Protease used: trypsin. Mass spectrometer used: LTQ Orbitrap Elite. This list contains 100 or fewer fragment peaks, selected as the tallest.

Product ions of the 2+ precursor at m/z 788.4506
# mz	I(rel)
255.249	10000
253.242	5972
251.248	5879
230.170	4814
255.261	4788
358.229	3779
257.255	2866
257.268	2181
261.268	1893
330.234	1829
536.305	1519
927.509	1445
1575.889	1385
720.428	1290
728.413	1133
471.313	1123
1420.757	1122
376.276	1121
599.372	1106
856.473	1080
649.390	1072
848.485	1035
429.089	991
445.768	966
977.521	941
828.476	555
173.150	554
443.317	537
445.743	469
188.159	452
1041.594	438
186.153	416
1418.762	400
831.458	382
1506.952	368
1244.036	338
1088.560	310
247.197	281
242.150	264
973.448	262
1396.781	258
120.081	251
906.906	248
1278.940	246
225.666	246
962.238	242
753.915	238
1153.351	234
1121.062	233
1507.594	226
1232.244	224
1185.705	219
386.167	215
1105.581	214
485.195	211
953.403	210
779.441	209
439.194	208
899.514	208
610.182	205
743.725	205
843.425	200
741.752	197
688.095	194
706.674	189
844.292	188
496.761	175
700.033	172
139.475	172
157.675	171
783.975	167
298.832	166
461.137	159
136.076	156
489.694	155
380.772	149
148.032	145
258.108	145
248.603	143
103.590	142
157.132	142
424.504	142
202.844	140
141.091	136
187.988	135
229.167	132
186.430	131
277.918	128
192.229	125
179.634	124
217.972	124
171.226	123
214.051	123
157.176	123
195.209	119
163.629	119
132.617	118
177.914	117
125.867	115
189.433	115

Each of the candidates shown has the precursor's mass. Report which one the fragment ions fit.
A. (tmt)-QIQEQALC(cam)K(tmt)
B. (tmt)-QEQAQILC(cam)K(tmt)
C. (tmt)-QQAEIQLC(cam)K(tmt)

Answer: A
b and y ions matched in the spectrum: 13 for A, 6 for B and 6 for C.

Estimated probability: 99%
Annotated peaks:
whole tag 230.170
a1+ 330.234
b1+ 358.229
y1+ 376.276
internal-QEQ 386.167
a2+ 443.317
b2+ 471.313
y2+ 536.305
b3+ 599.372
y3+ 649.390
y4+ 720.428
b4+ 728.413
precursor-H2O++ 779.441
a5+ 828.476
y5-NH3+ 831.458
y5+ 848.485
b5+ 856.473
a6+ 899.514
b6+ 927.509
y6+ 977.521
y7-NH3+ 1088.560
y7+ 1105.581
precursor+ 1575.889